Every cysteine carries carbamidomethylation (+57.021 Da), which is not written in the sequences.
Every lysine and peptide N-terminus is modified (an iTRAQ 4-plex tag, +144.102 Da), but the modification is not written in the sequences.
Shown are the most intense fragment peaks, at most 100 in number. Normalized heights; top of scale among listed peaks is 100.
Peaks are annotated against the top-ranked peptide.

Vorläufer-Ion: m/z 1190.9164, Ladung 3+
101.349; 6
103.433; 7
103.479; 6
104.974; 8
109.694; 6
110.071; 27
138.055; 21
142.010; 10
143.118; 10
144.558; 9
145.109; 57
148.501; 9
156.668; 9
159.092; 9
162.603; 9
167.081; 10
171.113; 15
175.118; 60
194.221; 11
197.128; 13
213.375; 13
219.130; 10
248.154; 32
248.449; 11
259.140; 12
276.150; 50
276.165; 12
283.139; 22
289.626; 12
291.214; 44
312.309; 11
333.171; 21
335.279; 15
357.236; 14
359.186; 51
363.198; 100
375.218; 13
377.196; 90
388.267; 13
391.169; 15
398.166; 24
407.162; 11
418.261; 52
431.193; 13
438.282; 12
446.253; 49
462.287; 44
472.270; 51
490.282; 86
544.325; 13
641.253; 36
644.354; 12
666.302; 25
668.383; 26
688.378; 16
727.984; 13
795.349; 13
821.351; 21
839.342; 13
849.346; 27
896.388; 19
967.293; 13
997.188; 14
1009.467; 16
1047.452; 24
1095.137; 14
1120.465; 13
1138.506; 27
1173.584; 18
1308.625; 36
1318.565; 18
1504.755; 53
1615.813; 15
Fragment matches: y1 +R (175.118) | y2 +T (276.165) | y3 +S (363.198) | y6 +TSD (666.302) | y7 +E (795.349) | y8 +T (896.388) | y9 +L (1009.467) | y10 +E (1138.506) | y12 +GL (1308.625) | y14 +PV (1504.755) | b1 +M (276.150) | b2 +T (377.196) | b3 +I (490.282) | b5 +PT (688.378) | y2-NH3 (259.140) | b2-H2O (359.186) | b3-H2O (472.270) | a1 (248.154) | a3 (462.287) | GL-CO internal (143.118) | GL internal (171.113) | PV internal (197.128) | PGQ internal (283.139) | PGQD internal (398.166) | PGQDQD internal (641.253) | imm(H) (110.071) | cleaved tag (145.109)
Sequence: MTIPTPGQDQDAHSTTLQPVGLELTETSDSTR
Match confidence: good, 90%
Also possible: none in contention
Modifications: only the fixed ones
Elemental formula: C146[13C]3H244N41[15N]O57S
Monoisotopic mass: 3569.7277 Da
Error: -0.1 ppm
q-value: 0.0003
Taxon: Mus musculus
Stretches of unproven order: P4-T5, P6-Q18, P19-V20, G21-L22, T27-D29

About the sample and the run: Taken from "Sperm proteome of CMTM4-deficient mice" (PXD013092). Sample: Mus musculus. Conditions of this sample: material: sperm; itraq mix: Cmtm4 knockout and wild type. The peptides result from digestion with trypsin. Instrument used: Q Exactive.